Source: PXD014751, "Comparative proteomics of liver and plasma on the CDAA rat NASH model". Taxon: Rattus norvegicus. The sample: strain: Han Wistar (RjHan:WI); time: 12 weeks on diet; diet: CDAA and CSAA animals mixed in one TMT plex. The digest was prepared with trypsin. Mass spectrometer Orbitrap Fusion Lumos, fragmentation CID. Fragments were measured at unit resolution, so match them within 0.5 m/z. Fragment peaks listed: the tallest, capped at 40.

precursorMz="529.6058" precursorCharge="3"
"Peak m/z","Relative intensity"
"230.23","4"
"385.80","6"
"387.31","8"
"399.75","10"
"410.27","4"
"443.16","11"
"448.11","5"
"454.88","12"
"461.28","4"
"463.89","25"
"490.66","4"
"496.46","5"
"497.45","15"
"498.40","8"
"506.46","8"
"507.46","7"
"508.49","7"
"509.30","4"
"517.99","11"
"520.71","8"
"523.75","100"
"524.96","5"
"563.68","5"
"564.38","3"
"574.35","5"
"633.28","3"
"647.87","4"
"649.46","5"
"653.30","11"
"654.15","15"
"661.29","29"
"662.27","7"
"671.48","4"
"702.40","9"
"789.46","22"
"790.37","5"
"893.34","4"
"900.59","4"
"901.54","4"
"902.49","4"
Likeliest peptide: [TMT6plex]-MYHHSQLQGTR
Chance of being right: 99%
Other candidates: -
PTMs: a TMT 6/10/11-plex tag on the N-terminus
Elemental formula: C65[13C]4H108N21[15N]O19S
Calculated monoisotopic mass: 1585.7986 Da
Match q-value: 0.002
Protein match: Aflatoxin B1 aldehyde reductase member 2 (Akr7a2, Q8CG45)
Protein's organism: Rattus norvegicus
Precursor neutral mass: 1585.796 Da
Termini: one end was not made by the enzyme
Stretches of unproven order: M1-H3, Q8-R11
Fragment assignments:
* 399.75 = b4²⁺
* 443.16 = b5²⁺ or y4-H2O
* 454.88 = y8-H2O²⁺
* 461.28 = y4
* 463.89 = y8²⁺
* 523.75 = precursor-H2O³⁺
* 574.35 = y5
* 633.28 = a3
* 661.29 = b3
* 662.27 = b3 iso1
* 702.40 = y6
* 789.46 = y7
* 790.37 = y7 iso1